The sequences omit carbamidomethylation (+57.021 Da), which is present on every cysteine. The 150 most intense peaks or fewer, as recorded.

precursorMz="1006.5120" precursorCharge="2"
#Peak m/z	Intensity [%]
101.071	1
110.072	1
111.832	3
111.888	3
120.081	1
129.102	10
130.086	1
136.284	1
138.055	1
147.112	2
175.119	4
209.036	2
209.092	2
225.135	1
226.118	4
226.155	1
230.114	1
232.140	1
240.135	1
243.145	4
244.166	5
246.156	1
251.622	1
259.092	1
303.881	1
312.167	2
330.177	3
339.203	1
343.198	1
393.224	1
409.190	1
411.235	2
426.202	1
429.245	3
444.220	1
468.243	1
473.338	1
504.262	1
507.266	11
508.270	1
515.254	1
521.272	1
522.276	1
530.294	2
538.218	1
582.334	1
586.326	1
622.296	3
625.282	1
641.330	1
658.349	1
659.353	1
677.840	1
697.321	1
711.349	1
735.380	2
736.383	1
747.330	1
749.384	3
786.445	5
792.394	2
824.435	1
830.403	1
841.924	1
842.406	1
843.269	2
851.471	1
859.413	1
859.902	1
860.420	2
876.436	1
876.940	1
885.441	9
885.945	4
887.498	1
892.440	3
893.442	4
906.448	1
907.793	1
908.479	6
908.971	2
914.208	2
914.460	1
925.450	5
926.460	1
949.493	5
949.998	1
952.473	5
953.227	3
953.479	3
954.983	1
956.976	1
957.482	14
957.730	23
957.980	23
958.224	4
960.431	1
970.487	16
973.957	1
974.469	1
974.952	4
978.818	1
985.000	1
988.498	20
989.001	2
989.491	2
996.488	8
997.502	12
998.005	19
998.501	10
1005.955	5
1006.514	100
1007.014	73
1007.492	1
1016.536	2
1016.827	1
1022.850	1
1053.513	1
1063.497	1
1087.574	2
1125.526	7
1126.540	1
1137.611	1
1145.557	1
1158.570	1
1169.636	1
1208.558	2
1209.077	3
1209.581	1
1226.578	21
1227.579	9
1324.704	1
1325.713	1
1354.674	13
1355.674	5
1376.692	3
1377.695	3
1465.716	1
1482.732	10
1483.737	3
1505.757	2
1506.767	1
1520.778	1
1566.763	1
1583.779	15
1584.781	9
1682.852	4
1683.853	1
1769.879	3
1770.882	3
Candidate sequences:
1. NKSVTQKTEAW[Trp->Kynurenin]LDNFAR - 0.90
Precursor mass error: -1.4 ppm; Intensity explained: 65%; Cleavages seen: 16 of 16; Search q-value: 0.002; Protein match: Dystrophin (DMD, P11532); Location: 633-649; Taxon: Homo sapiens; Neutral mass: 2011.009 Da
Annotated peaks: 101.071 -> imm(Q) | 120.081 -> imm(F) | 175.119 -> y1 | 225.135 -> b2-H2O | 226.118 -> b2-NH3 | 230.114 -> int. TQ | 243.145 -> b2 | 246.156 -> y2 | 312.167 -> b3-H2O | 330.177 -> b3 | 393.224 -> y3 | 411.235 -> b4-H2O | 429.245 -> b4 | 507.266 -> y4 | 508.270 -> y4 isotope | 530.294 -> b5 | 622.296 -> y5 | 641.330 -> b6-NH3 | 658.349 -> b6 | 659.353 -> b6 isotope | 677.840 -> y11++ | 735.380 -> y6 | 736.383 -> y6 isotope | 786.445 -> b7 | 792.394 -> y13++ | 841.924 -> y14++ | 876.436 -> y15-H2O++ | 876.940 -> y15-H2O++ isotope | 885.441 -> y15++ | 885.945 -> y15++ isotope | 887.498 -> b8 | 925.450 -> y7 | 926.460 -> y7 isotope | 949.493 -> y16++ | 949.998 -> y16++ isotope | 996.488 -> y8 | 997.502 -> parent-H2O++ | 998.005 -> parent-NH3++ | 998.501 -> parent-NH3++ isotope | 1006.514 -> parent++ | 1007.014 -> parent++ isotope | 1016.536 -> b9 | 1087.574 -> b10 | 1125.526 -> y9 | 1126.540 -> y9 isotope | 1208.558 -> y10-H2O | 1226.578 -> y10 | 1227.579 -> y10 isotope | 1354.674 -> y11 | 1355.674 -> y11 isotope | 1465.716 -> y12-NH3 | 1482.732 -> y12 | 1483.737 -> y12 isotope | 1505.757 -> b13 | 1506.767 -> b13 isotope | 1566.763 -> y13-NH3 | 1583.779 -> y13 | 1584.781 -> y13 isotope | 1682.852 -> y14 | 1683.853 -> y14 isotope | 1769.879 -> y15 | 1770.882 -> y15 isotope

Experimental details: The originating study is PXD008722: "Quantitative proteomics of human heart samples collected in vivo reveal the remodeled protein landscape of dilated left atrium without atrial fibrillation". In terms of species, the sample is from Homo sapiens. Experimental condition: material: right atrium biopsy; clinical group: mitral valve regurgitation; fraction: 1. Enzyme used for proteolysis: trypsin. Which instrument and fragmentation? Q Exactive and HCD.